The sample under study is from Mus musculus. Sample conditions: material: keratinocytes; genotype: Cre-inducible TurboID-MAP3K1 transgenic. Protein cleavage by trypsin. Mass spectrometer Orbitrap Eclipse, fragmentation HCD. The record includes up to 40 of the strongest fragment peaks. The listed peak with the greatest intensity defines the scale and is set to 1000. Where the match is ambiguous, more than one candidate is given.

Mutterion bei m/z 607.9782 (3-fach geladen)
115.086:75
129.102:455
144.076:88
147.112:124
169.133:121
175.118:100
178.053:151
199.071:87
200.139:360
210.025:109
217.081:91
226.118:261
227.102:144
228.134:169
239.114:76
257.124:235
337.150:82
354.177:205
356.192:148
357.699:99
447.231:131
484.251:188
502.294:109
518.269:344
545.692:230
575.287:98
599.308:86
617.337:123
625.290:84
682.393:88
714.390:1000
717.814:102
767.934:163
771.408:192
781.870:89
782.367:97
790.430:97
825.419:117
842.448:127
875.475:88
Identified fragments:
ion	m/z
y1	175.12
a2	200.14
internal QP	226.12
b2	228.13
internal QQ	257.12
internal QQP	354.18
b3	356.19
y7 2+	357.70
y4	447.23
b4	484.25
y5	518.27
y6	617.34
internal PSSPQQ	625.29
y7	714.39
y8-NH3	825.42
y8	842.45
Peptide candidates:
#1 [Carbamidomethyl]-AVQQPSSPQQPVAGSQR, likely